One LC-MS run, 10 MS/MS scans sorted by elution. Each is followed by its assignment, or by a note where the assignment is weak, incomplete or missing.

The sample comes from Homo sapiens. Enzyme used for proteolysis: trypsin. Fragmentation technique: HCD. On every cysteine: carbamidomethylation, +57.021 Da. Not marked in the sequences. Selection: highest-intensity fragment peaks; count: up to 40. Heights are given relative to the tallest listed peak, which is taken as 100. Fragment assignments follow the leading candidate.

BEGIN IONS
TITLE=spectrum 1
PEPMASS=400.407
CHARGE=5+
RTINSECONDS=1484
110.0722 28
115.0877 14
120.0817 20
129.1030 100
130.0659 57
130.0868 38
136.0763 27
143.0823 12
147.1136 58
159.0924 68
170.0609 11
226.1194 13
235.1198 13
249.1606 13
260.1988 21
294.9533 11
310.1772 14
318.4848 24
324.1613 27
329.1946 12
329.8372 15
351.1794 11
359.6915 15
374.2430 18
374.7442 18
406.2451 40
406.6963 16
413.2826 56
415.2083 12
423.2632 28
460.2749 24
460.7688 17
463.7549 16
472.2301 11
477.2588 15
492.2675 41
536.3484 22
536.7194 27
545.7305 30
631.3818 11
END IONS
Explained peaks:
m/z 147.1136: y1
m/z 260.1988: y2
m/z 423.2632: y3
m/z 536.3484: y4
m/z 406.2451: y6^2+
m/z 463.7549: y7^2+
m/z 492.2675: y8^2+
m/z 477.2588: b4
m/z 351.1794: b6^2+
m/z 415.2083: b7^2+
m/z 129.1030: y1-H2O
m/z 130.0868: y1-NH3
m/z 374.2430: y6-CH4SO^2+
m/z 226.1194: b2-NH3
m/z 406.6963: b7-NH3^2+
m/z 235.1198: internal PH
m/z 110.0722: imm. H
m/z 136.0763: imm. Y
m/z 159.0924: imm. W
Suggested sequence: KNPHHSQWGDM(+15.99)KLYLK
Confidence: 99%
Precursor neutral mass: 1996.999 Da
Stretches of unproven order: K1-H4, H5-S6, M11-K12

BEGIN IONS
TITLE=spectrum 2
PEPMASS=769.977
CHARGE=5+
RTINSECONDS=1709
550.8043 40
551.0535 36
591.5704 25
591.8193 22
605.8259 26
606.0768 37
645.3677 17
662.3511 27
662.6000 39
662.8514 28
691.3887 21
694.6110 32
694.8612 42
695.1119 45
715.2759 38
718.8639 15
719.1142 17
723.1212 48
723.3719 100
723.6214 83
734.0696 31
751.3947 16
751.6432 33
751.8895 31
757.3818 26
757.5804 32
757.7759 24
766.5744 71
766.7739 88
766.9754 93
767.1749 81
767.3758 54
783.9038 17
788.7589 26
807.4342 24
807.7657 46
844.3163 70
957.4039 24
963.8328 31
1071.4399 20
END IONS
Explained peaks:
m/z 715.2759: y5
m/z 844.3163: y6
m/z 957.4039: y7
m/z 1071.4399: y8
m/z 645.3677: b16^3+
m/z 734.0696: b18^3+
m/z 807.4342: b20^3+
m/z 963.8328: b24^3+
m/z 766.5744: prec-NH3^5+
m/z 766.7739: prec-NH3^5+ isotope
m/z 766.9754: prec-NH3^5+ 2nd isotope
m/z 767.1749: prec-NH3^5+ 3rd isotope
m/z 807.7657: b20^3+ isotope
Suggested sequence: RAVRSSVWKRETIVHQHEYGPEENLEDDM(+15.99)YR
Confidence: 60%
Precursor neutral mass: 3844.849 Da

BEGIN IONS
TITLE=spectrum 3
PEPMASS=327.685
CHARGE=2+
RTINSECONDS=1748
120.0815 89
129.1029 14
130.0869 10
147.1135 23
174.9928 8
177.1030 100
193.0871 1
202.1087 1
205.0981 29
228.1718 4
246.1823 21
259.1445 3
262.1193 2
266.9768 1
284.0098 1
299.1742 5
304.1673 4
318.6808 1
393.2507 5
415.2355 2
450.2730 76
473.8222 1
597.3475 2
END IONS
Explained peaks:
m/z 147.1135: y1
m/z 246.1823: y2
m/z 393.2507: y3
m/z 450.2730: y4
m/z 597.3475: y5
m/z 299.1742: y5^2+
m/z 205.0981: b2
m/z 262.1193: b3
m/z 129.1029: y1-H2O
m/z 130.0869: y1-NH3
m/z 228.1718: y2-H2O
m/z 177.1030: a2
m/z 318.6808: prec-H2O^2+
m/z 304.1673: internal GFV
m/z 120.0815: imm. F
Suggested sequence: GFGFVK
Confidence: 98%
Precursor neutral mass: 653.355 Da
Stretches of unproven order: none

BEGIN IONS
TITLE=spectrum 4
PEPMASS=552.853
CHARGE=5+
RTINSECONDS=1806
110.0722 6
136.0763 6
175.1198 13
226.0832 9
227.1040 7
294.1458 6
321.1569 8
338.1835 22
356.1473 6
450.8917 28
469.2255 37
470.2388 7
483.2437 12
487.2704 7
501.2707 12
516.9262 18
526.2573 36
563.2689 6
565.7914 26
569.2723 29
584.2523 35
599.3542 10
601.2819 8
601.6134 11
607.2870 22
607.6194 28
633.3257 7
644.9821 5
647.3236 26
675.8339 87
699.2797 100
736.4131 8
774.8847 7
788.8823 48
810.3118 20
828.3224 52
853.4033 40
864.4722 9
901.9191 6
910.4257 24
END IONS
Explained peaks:
m/z 175.1198: y1
m/z 338.1835: y2
m/z 469.2255: y3
m/z 584.2523: y4
m/z 699.2797: y5
m/z 828.3224: y6
m/z 599.3542: b5
m/z 736.4131: b6
m/z 864.4722: b7
m/z 501.2707: b8^2+
m/z 565.7914: b9^2+
m/z 647.3236: b10^2+
m/z 675.8339: b11^2+
m/z 450.8917: b11^3+
m/z 483.2437: b12^3+
m/z 788.8823: b13^2+
m/z 526.2573: b13^3+
m/z 853.4033: b14^2+
m/z 569.2723: b14^3+
m/z 910.4257: b15^2+
m/z 607.2870: b15^3+
m/z 644.9821: b16^3+
m/z 321.1569: y2-NH3
m/z 810.3118: y6-H2O
m/z 901.9191: b15-NH3^2+
m/z 227.1040: internal PE
m/z 356.1473: internal PEE
m/z 110.0722: imm. H
m/z 136.0763: imm. Y
m/z 607.6194: b15^3+ isotope
Suggested sequence: RETIVHQHEYGPEENLEDDMYR
Confidence: 99%
Precursor neutral mass: 2759.229 Da
Stretches of unproven order: R1-V5

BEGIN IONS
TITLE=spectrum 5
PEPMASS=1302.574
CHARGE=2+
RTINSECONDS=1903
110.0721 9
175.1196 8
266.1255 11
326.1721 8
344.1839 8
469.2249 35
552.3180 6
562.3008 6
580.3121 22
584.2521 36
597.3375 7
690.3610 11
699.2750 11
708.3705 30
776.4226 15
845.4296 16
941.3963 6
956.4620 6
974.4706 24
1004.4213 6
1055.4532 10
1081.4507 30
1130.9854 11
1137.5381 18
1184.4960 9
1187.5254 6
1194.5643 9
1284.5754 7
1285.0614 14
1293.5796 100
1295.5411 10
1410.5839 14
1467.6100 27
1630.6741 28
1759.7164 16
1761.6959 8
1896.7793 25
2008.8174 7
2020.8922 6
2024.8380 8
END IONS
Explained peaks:
m/z 175.1196: y1
m/z 469.2249: y3
m/z 584.2521: y4
m/z 699.2750: y5
m/z 1055.4532: y8
m/z 1184.4960: y9
m/z 1410.5839: y11
m/z 1467.6100: y12
m/z 1630.6741: y13
m/z 1759.7164: y14
m/z 1896.7793: y15
m/z 2024.8380: y16
m/z 1081.4507: y17^2+
m/z 1130.9854: y18^2+
m/z 1187.5254: y19^2+
m/z 344.1839: b3
m/z 580.3121: b5
m/z 708.3705: b6
m/z 845.4296: b7
m/z 974.4706: b8
m/z 1137.5381: b9
m/z 1194.5643: b10
m/z 2020.8922: b17
m/z 326.1721: b3-H2O
m/z 562.3008: b5-H2O
m/z 690.3610: b6-H2O
m/z 956.4620: b8-H2O
m/z 552.3180: a5
m/z 1293.5796: prec-H2O^2+
m/z 266.1255: internal HQ
m/z 110.0721: imm. H
Suggested sequence: ETIVHQHEYGPEENLEDDMYR
Confidence: 99%
Precursor neutral mass: 2603.133 Da
Stretches of unproven order: E1-T2, P11-E12, N14-E16, M19-Y20

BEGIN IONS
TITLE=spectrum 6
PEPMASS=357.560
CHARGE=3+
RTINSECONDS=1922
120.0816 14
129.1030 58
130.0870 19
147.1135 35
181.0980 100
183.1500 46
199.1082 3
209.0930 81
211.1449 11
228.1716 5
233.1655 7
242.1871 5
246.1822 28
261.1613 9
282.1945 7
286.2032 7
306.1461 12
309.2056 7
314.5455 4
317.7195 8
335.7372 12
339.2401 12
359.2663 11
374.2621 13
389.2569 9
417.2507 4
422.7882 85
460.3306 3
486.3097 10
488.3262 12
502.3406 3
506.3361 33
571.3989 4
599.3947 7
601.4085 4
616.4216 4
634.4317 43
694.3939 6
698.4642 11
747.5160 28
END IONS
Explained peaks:
m/z 147.1135: y1
m/z 246.1822: y2
m/z 359.2663: y3
m/z 506.3361: y4
m/z 634.4317: y5
m/z 317.7195: y5^2+
m/z 747.5160: y6
m/z 374.2621: y6^2+
m/z 422.7882: y7^2+
m/z 282.1945: y7^3+
m/z 314.5455: y8^3+
m/z 129.1030: y1-H2O
m/z 130.0870: y1-NH3
m/z 228.1716: y2-H2O
m/z 488.3262: y4-H2O
m/z 309.2056: y5-NH3^2+
m/z 209.0930: b2-H2O
m/z 306.1461: b3-H2O
m/z 694.3939: b6-H2O
m/z 199.1082: a2
m/z 183.1500: internal PL-CO
m/z 211.1449: internal PL
m/z 233.1655: internal FI-CO
m/z 242.1871: internal LK
m/z 261.1613: internal FI
m/z 339.2401: internal PLK
m/z 389.2569: internal LKF
m/z 486.3097: internal PLKF
m/z 502.3406: internal LKFI
m/z 599.3947: internal PLKFI
m/z 698.4642: internal PLKFIV
m/z 120.0816: imm. F
Suggested sequence: EPPLKFIVK
Confidence: 99%
Precursor neutral mass: 1069.658 Da
Stretches of unproven order: none

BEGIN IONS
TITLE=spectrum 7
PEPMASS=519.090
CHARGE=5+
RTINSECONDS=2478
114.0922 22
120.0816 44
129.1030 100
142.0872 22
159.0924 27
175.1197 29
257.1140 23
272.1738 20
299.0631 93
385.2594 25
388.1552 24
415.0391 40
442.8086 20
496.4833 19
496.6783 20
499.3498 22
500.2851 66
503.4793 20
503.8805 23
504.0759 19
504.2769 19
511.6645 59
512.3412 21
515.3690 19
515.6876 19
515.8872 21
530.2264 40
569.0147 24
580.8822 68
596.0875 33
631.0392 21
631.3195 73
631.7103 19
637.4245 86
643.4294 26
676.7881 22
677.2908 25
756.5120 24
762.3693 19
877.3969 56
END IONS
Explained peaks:
m/z 175.1197: y1
m/z 515.3690: y4
m/z 643.4294: y5
m/z 756.5120: y6
m/z 442.8086: y7^2+
m/z 499.3498: y8^2+
m/z 580.8822: y9^2+
m/z 637.4245: y10^2+
m/z 511.6645: y12^3+
m/z 569.0147: y14^3+
m/z 631.0392: y15^3+
m/z 530.2264: b9^2+
m/z 385.2594: y3-NH3
m/z 515.6876: prec-NH3^5+
m/z 159.0924: imm. W
m/z 515.8872: prec-NH3^5+ isotope
Suggested sequence: NPHHSQWGDMKLYLKLQIVKR
Confidence: 99%
Precursor neutral mass: 2590.414 Da
Stretches of unproven order: N1-Q6, G8-D9, M10-K11, I18-K20

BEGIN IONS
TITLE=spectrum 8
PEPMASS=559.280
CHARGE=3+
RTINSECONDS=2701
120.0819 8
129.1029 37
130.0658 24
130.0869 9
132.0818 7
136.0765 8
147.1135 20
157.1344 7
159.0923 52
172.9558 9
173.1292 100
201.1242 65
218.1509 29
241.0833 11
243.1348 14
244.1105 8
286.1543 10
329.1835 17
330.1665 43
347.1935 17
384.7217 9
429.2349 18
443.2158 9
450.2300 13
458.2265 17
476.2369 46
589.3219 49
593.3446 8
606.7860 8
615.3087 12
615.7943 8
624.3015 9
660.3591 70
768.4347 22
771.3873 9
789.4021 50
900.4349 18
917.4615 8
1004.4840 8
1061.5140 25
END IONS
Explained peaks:
m/z 147.1135: y1
m/z 218.1509: y2
m/z 347.1935: y3
m/z 476.2369: y4
m/z 589.3219: y5
m/z 660.3591: y6
m/z 789.4021: y7
m/z 917.4615: y8
m/z 1004.4840: y9
m/z 1061.5140: y10
m/z 624.3015: y11^2+
m/z 201.1242: b2
m/z 330.1665: b3
m/z 429.2349: b4
m/z 129.1029: y1-H2O
m/z 130.0869: y1-NH3
m/z 329.1835: y3-H2O
m/z 458.2265: y4-H2O
m/z 771.3873: y7-H2O
m/z 900.4349: y8-NH3
m/z 450.2300: y8-H2O^2+
m/z 615.7943: y11-NH3^2+
m/z 173.1292: a2
m/z 243.1348: internal LE
m/z 244.1105: internal WG
m/z 286.1543: internal VW
m/z 443.2158: internal EALE
m/z 159.0923: imm. W
Suggested sequence: SLEVWGSQEALEEAK
Confidence: 99%
Precursor neutral mass: 1674.818 Da
Stretches of unproven order: S1-L2

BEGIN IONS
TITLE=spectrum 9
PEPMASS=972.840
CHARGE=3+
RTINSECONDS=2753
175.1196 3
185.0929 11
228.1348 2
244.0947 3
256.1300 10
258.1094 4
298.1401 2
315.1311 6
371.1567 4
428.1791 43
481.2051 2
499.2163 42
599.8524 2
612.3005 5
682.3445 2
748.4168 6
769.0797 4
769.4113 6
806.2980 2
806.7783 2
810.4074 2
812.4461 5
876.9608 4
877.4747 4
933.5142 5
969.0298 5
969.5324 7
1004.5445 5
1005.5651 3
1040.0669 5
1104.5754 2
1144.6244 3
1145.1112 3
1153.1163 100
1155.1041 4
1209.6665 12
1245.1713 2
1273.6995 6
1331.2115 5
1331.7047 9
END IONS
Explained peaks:
m/z 175.1196: y1
m/z 599.8524: y11^2+
m/z 748.4168: y14^2+
m/z 812.4461: y15^2+
m/z 876.9608: y16^2+
m/z 933.5142: y17^2+
m/z 969.0298: y18^2+
m/z 1004.5445: y19^2+
m/z 1040.0669: y20^2+
m/z 1153.1163: y22^2+
m/z 1209.6665: y23^2+
m/z 1245.1713: y24^2+
m/z 1331.2115: y26^2+
m/z 185.0929: b2
m/z 256.1300: b3
m/z 371.1567: b4
m/z 428.1791: b5
m/z 499.2163: b6
m/z 612.3005: b7
m/z 481.2051: b6-H2O
m/z 228.1348: a3
m/z 244.0947: internal ADG
m/z 258.1094: internal EQ
m/z 298.1401: internal PEA
m/z 315.1311: internal AADG
m/z 969.5324: y18^2+ isotope
m/z 1331.7047: y26^2+ isotope
Suggested sequence: (+42.01)-AAADGALPEAAALEQPAELPASVRASIER
Confidence: 99%
Precursor neutral mass: 2915.498 Da
Stretches of unproven order: A1-A2, P8-E9, P16-E18, L19-E28

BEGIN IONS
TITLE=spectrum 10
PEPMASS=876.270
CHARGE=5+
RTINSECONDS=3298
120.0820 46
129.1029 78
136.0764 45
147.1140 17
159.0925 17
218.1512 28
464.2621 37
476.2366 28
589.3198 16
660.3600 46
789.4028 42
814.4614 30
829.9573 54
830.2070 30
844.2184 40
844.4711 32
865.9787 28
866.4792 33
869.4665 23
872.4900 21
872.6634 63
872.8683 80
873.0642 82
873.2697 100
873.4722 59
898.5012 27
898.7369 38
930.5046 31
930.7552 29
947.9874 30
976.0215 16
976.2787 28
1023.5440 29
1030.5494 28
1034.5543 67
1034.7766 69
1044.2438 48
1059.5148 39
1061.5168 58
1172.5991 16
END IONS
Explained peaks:
m/z 147.1140: y1
m/z 218.1512: y2
m/z 476.2366: y4
m/z 589.3198: y5
m/z 660.3600: y6
m/z 789.4028: y7
m/z 1061.5168: y10
m/z 129.1029: y1-H2O
m/z 872.6634: prec-NH3^5+
m/z 136.0764: imm. Y
m/z 159.0925: imm. W
m/z 872.8683: prec-NH3^5+ isotope
m/z 873.0642: prec-NH3^5+ 2nd isotope
m/z 873.2697: prec-NH3^5+ 3rd isotope
Suggested sequence: KNPHHSQWGDMKLYLKLQIVKRSLEVWGSQEALEEAK with an M+1 precursor
Confidence: 60%
Precursor neutral mass: 4376.314 Da (M+1 peak)